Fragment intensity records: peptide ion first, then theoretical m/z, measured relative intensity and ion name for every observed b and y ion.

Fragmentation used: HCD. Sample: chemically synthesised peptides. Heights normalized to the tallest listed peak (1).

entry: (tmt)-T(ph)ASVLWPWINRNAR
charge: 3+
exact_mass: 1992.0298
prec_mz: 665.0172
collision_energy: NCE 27
mass_to_charge: [175.1190, 246.1561, 360.1990, 411.1842, 513.7832, 569.2534, 606.8229, 630.3430, 663.3649, 668.3218, 712.8991, 756.4152, 781.4058, 791.9337, 817.4263, 909.9663, 967.4852]
intensity: [0.440, 0.050, 0.070, 0.710, 0.480, 0.070, 0.220, 0.120, 0.170, 0.240, 0.140, 0.310, 0.510, 1.000, 0.100, 0.290, 0.210]
annotation: ["y1", "y2", "y3", "b1", "y8++", "b3", "y9++", "y5", "y10++", "b4", "y11++", "y12++", "b5", "y13++", "b11++", "b13++", "b6"]

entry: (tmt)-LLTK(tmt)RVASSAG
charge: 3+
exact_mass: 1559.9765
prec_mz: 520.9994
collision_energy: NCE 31
mass_to_charge: [147.0764, 234.1084, 343.2543, 456.3383, 457.8256, 535.8762, 553.3300, 609.8720, 664.4449, 707.9609]
intensity: [0.453, 0.208, 0.434, 0.226, 0.264, 0.208, 0.208, 1.000, 0.170, 0.226]
annotation: ["y2", "y3", "b1", "b2", "b4++", "b5++", "y9++", "y10++", "b8++", "b9++"]

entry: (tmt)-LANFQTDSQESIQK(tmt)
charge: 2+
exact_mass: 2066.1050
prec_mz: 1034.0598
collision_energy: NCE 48
mass_to_charge: [343.2543, 376.2757, 414.2914, 504.3343, 528.3343, 617.4184, 675.4027, 704.4504, 803.4613, 833.4930, 904.5090, 1019.5359, 1106.5680]
intensity: [1.000, 0.310, 0.580, 0.210, 0.590, 0.050, 0.150, 0.050, 0.090, 0.020, 0.020, 0.060, 0.020]
annotation: ["b1", "y1", "b2", "y2", "b3", "y3", "b4", "y4", "b5", "y5", "b6", "b7", "b8"]

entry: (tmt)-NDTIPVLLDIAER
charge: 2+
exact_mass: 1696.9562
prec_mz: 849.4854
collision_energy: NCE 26
mass_to_charge: [175.1190, 304.1616, 344.2131, 375.1987, 459.2401, 488.2827, 560.2878, 603.3097, 673.3718, 716.3937, 770.4246, 829.4778, 869.4930, 928.5462, 982.5771, 1025.5990, 1095.6611, 1138.6830, 1210.6881, 1239.7307, 1323.7721, 1354.7577, 1394.8092, 1523.8518]
intensity: [0.350, 0.010, 0.140, 0.050, 0.720, 0.920, 0.260, 0.050, 1.000, 0.050, 0.030, 0.060, 0.140, 0.020, 0.090, 0.820, 0.100, 0.120, 0.570, 0.470, 0.070, 0.090, 0.030, 0.150]
annotation: ["y1", "y2", "b1", "y3", "b2", "y4", "b3", "y5", "b4", "y6", "b5", "y7", "b6", "y8", "b7", "y9", "b8", "y10", "b9", "y11", "b10", "y12", "b11", "b12"]

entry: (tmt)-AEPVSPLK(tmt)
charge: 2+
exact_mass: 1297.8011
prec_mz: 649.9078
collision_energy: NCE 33
mass_to_charge: [301.2073, 337.2259, 376.2757, 430.2499, 435.2865, 489.3598, 527.3027, 586.4125, 626.3711, 673.4446, 713.4031, 772.5130, 869.5658, 923.5400, 998.6083]
intensity: [0.270, 0.020, 0.260, 1.000, 0.010, 0.030, 0.060, 0.500, 0.190, 0.360, 0.240, 0.050, 0.810, 0.080, 0.120]
annotation: ["b1", "y4++", "y1", "b2", "y6++", "y2", "b3", "y3", "b4", "y4", "b5", "y5", "y6", "b7", "y7"]

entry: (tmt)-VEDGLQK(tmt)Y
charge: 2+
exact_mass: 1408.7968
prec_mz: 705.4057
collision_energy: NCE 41
mass_to_charge: [329.2386, 458.2812, 539.3391, 573.3082, 614.8687, 630.3297, 667.3976, 743.4137, 780.4817, 837.5032, 871.4723, 952.5301, 1081.5728]
intensity: [0.430, 0.320, 0.320, 1.000, 0.050, 0.490, 0.250, 0.360, 0.050, 0.530, 0.350, 0.160, 0.210]
annotation: ["b1", "b2", "y2", "b3", "b7++", "b4", "y3", "b5", "y4", "y5", "b6", "y6", "y7"]

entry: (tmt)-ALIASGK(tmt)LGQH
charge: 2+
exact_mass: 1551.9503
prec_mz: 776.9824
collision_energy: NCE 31
mass_to_charge: [156.0768, 301.2073, 341.1568, 414.2914, 454.2408, 527.3754, 550.3656, 598.4125, 606.9077, 635.4184, 685.4446, 699.4477, 868.5202, 955.5522, 1026.5894, 1139.6735, 1252.7574]
intensity: [0.430, 0.310, 0.070, 0.380, 0.060, 0.410, 0.080, 0.230, 0.150, 0.190, 0.360, 1.000, 0.130, 0.220, 0.410, 0.200, 0.170]
annotation: ["y1", "b1", "y3", "b2", "y4", "b3", "b7++", "b4", "b8++", "b9++", "b5", "b10++", "y6", "y7", "y8", "y9", "y10"]

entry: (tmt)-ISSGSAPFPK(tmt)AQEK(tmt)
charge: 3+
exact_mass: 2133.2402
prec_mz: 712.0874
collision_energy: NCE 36
mass_to_charge: [343.2543, 376.2757, 430.2863, 505.3183, 517.3184, 531.3396, 574.3398, 579.8660, 633.3769, 653.4002, 661.3718, 701.9266, 704.4140, 715.9240, 732.4089, 737.4451, 751.4426, 780.9611, 809.4719, 815.4719, 829.4617, 852.9879, 879.9932, 896.5039, 976.5301, 1061.6719, 1158.7247, 1305.7931, 1402.8458]
intensity: [0.470, 0.290, 0.210, 0.190, 0.120, 0.030, 0.110, 1.000, 0.320, 0.030, 0.450, 0.560, 0.540, 0.190, 0.820, 0.140, 0.080, 0.030, 0.110, 0.060, 0.070, 0.090, 0.100, 0.410, 0.350, 0.080, 0.410, 0.060, 0.170]
annotation: ["b1", "y1", "b2", "y2", "b3", "y5++", "b4", "y6++", "y3", "y7++", "b5", "y8++", "y4", "b10++", "b6", "y9++", "b11++", "y10++", "y11++", "b12++", "b7", "y12++", "b13++", "y13++", "b8", "y5", "y6", "y7", "y8"]